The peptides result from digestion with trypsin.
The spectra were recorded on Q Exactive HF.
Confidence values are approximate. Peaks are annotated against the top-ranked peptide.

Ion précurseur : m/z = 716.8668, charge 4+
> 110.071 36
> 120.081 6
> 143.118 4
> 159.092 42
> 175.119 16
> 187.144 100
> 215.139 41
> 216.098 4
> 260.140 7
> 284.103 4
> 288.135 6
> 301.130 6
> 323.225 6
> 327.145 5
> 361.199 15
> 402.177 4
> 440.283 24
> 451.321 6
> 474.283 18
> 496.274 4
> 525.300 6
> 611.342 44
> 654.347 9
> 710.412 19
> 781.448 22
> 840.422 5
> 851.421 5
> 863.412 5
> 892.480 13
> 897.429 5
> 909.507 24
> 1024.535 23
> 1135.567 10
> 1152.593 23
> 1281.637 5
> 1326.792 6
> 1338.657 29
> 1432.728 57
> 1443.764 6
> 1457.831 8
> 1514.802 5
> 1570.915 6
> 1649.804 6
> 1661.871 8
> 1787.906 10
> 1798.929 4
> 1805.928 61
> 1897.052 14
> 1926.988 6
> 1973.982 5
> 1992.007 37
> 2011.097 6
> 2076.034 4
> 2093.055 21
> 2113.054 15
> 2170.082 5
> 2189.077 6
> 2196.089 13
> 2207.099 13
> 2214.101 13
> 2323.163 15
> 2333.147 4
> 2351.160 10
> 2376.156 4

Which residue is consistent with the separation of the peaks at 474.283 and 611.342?
The residue mass of histidine (H) is 137.059, which matches the gap of 137.059.

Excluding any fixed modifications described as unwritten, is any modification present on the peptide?
Yes, as follows: a TMTpro tag on the N-terminus.

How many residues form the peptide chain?
Its length is 21 residues.

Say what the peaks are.
y_1 = 175.12 | y_2 = 361.20 | y_3 = 474.28 | y_4 = 611.34 | y_5 = 710.41 | y_6 = 781.45 | y_7 = 909.51 | y_8 = 1024.54 | y_9 = 1152.59 | y_10 = 1281.64 | y_11 = 1338.66 | y_7-NH3 = 892.48 | y_9-NH3 = 1135.57 | p²⁺ = 1432.73 | int. TWN = 402.18 | H immonium = 110.07 | W immonium = 159.09

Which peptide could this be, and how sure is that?
[+304.2071]-TLVGTWNTWYGEQDQAVHLWR
Probability: 99%

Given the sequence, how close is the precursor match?
Theoretical m/z 716.8664; mass error +0.5 ppm.

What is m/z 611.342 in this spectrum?
The peak at m/z 611.342 is y_4: the last 4 residues (HLWR), charge 1+.

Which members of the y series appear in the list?
y1, y2, y3, y4, y5, y6, y7, y8, y9, y10 and y11.